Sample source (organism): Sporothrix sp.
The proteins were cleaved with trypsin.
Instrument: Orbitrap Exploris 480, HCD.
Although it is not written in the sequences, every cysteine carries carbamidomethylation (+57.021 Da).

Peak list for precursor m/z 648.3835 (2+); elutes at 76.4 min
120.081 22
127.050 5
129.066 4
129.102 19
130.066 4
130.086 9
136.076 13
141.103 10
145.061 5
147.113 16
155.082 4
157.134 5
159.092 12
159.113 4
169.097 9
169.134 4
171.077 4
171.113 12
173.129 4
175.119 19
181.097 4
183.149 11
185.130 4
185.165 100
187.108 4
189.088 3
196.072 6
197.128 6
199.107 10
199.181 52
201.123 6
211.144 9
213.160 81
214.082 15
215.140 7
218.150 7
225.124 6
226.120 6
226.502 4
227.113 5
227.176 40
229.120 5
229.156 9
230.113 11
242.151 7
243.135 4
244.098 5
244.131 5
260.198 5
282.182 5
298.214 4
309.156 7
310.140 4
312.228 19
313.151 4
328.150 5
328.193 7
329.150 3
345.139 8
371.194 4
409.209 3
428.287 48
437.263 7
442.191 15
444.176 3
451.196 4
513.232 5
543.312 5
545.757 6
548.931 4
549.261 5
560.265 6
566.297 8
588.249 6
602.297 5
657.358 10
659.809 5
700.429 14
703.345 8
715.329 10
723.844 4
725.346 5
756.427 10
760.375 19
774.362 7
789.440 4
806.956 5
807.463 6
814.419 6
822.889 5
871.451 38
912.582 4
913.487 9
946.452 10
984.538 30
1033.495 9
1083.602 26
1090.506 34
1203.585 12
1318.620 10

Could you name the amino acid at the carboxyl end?
Residue: lysine (K).

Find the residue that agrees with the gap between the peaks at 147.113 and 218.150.
The step is 71.037; alanine (A) has residue mass 71.037 and matches it.

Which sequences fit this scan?
VIVIDVNDPLAK
Estimated confidence: 0.99
Alternatives: none close

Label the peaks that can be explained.
129.102: y1-H2O; 130.086: y1-NH3; 147.113: y1; 185.165: a2; 201.123: y2-NH3; 213.160: b2; 218.150: y2; 282.182: internal-PLA; 312.228: b3; 428.287: y4; 444.176: internal-DVND; 543.312: y5; 657.358: y6; 756.427: y7; 871.451: y8; 984.538: y9; 1083.602: y10